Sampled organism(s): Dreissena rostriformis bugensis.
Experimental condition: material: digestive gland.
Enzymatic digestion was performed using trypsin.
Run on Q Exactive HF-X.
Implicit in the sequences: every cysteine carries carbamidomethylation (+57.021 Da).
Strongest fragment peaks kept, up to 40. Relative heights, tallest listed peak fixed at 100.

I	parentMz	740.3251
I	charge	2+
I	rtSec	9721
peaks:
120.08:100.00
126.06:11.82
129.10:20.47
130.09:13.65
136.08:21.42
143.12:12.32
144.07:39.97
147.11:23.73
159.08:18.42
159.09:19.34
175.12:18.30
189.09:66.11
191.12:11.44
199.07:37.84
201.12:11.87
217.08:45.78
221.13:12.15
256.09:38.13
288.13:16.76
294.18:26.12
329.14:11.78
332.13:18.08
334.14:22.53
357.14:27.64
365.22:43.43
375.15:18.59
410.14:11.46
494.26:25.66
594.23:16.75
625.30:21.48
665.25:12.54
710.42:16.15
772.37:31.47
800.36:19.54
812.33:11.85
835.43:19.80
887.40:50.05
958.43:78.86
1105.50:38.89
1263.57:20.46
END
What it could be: {"DTGTFADFMEAFK": "99%"}
Calculated monoisotopic mass: 1478.6388 Da; Precursor mass error: -2.1 ppm; Matched intensity: 73%; Backbone bonds with an ion: 10 of 12; Residues the ladder does not order: D1-T2, G3-T4
Assigned peaks:
- y1, 147.11
- y2, 294.18
- y3, 365.22
- y4, 494.26
- y5, 625.30
- y6, 772.37
- y7, 887.40
- y8, 958.43
- y9, 1105.50
- y11, 1263.57
- b2, 217.08
- b4, 375.15
- y1-H2O, 129.10
- y1-NH3, 130.09
- b2-H2O, 199.07
- b3-H2O, 256.09
- b4-H2O, 357.14
- a2, 189.09
- TG internal, 159.08
- MEA internal, 332.13
- FAD internal, 334.14
- imm F, 120.08